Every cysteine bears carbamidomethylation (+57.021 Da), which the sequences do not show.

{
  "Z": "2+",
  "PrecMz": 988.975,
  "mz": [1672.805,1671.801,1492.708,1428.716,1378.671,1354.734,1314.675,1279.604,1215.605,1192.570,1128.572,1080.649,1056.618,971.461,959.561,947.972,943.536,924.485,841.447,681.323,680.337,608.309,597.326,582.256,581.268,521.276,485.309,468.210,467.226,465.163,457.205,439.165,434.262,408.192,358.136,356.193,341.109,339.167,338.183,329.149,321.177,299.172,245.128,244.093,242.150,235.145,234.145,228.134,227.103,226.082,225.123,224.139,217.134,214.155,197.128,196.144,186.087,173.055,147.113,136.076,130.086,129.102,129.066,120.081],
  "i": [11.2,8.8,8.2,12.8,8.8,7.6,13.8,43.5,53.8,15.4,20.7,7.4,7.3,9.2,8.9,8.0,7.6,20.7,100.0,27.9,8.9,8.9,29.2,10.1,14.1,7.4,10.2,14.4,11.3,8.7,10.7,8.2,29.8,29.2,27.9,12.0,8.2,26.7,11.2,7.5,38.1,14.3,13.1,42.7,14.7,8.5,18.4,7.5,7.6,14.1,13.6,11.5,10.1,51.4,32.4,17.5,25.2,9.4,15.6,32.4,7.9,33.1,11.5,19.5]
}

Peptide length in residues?
Residue count: 17.

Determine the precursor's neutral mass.
1975.935 Da, calculated as (m/z − 1.00728) × 2.

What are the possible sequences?
QINENVSGFM(ox)PFYLSSK [0.99]

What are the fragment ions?
imm. F	120.081
y1-18	129.102
y1-17	130.086
imm. Y	136.076
y1	147.113
a2	214.155
PF-28 internal	217.134
b2-18	224.139
b2-17	225.123
NE-18 internal	226.082
IN internal	228.134
y2	234.145
b2	242.150
NE internal	244.093
PF internal	245.128
y3	321.177
b3-18	338.183
b3-17	339.167
b3	356.193
NEN internal	358.136
PFY internal	408.192
y4	434.262
SGFM(ox) internal	439.165
NENV internal	457.205
b4-18	467.226
b4-17	468.210
PFYL internal	521.276
b5-18	581.268
b5-17	582.256
y5	597.326
PFYLS internal	608.309
b6-18	680.337
b6-17	681.323
y7	841.447
y8-64	924.485
b9-18	971.461
y10-64	1128.572
y10	1192.570
y11-64	1215.605
y11	1279.604
y12-64	1314.675
y12	1378.671
y13-64	1428.716
y13	1492.708
y15-64	1671.801
y15-64 isotope	1672.805

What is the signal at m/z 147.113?
m/z 147.113 corresponds to y1, i.e. the last residue (K), charge 1+.

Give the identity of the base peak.
Identity of m/z 841.447: y7 - the last 7 residues (PFYLSSK), charge 1+.

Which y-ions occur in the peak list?
y1, y2, y3, y4, y5, y7, y10, y11, y12 and y13.

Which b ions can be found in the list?
b2 and b3.